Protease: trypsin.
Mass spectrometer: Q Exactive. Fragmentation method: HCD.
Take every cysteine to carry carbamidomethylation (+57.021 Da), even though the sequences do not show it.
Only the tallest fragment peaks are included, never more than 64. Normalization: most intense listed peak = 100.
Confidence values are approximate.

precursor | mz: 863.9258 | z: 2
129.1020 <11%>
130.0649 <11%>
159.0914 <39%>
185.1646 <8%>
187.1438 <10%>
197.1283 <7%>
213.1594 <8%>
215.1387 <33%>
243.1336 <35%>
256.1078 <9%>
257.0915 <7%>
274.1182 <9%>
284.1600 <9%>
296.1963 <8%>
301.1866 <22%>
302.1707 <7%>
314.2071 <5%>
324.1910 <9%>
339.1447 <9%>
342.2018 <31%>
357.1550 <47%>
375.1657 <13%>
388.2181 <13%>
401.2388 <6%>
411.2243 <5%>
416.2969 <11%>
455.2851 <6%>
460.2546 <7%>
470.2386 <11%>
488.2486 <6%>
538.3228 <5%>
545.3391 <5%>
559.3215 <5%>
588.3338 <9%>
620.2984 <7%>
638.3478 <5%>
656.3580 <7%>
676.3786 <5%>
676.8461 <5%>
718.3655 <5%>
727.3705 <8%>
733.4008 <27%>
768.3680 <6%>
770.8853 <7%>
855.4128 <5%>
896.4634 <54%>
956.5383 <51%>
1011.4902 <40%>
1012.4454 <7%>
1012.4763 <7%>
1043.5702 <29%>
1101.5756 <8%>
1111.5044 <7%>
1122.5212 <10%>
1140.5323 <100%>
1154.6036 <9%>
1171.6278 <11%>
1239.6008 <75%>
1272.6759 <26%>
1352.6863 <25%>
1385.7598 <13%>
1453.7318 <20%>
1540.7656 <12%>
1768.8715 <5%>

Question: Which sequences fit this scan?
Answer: WSTLVEDYGMELRK
Certainty: 99%

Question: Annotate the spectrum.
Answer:
416.30 → y3
545.34 → y4
676.38 → y5
733.40 → y6
896.46 → y7
1011.49 → y8
1140.53 → y9
1239.60 → y10
620.30 → y10^2+
1352.69 → y11
676.85 → y11^2+
1453.73 → y12
727.37 → y12^2+
1540.77 → y13
770.89 → y13^2+
274.12 → b2
375.17 → b3
488.25 → b4
129.10 → y1-H2O
1122.52 → y9-H2O
718.37 → y12-H2O^2+
256.11 → b2-H2O
357.16 → b3-H2O
470.24 → b4-H2O
460.25 → a4
855.41 → parent-NH3^2+
185.16 → int LV-CO
187.14 → int TL-CO
197.13 → int TL-H2O
213.16 → int LV
215.14 → int TL
243.13 → int EL
284.16 → int STL-H2O
296.20 → int TLV-H2O
302.17 → int STL
314.21 → int TLV
324.19 → int LVE-H2O
342.20 → int LVE
401.24 → int STLV
159.09 → Imm-W